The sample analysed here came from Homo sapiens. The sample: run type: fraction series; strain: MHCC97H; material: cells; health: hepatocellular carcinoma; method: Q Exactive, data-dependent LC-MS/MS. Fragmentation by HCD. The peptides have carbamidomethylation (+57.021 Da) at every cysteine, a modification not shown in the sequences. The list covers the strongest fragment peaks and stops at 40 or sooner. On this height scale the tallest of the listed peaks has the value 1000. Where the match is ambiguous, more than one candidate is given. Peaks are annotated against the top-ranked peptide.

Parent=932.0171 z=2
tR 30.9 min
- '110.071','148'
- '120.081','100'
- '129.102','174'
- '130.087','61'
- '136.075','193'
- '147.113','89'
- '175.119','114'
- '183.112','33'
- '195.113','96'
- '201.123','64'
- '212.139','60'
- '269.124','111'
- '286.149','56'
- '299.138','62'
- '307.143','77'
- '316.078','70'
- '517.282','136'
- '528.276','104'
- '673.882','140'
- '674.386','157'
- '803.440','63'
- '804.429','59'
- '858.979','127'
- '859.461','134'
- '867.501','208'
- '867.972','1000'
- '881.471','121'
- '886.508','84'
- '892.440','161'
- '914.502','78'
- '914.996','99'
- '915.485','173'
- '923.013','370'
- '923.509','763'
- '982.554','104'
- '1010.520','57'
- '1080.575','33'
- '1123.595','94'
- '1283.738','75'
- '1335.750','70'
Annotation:
y1 147.113
y2 307.143
y4 517.282
y7 881.471
y8 1010.520
y9 1123.595
y11 1335.750
y14++ 867.501
b2 286.149
b4 528.276
b8 982.554
b11++ 673.882
b14++ 858.979
y1-H2O 129.102
y1-NH3 130.087
b2-NH3 269.124
precursor-H2O++ 923.013
precursor-NH3++ 923.509
immonium H 110.071
b11++ isotope 674.386
Best candidate: ERLELVLEAHRPICK
Est. probability: 0.99
Modifications: only the fixed ones; Theoretical neutral mass: 1862.0196 Da; Cleavages seen: 9 of 14; Protein: Fos-related antigen 1 (FOSL1, P15407); Organism: Homo sapiens; Observed mass: 1862.020 Da; Order not shown by the fragments: L3-E4, L5-V6, A9-R11, P12-I13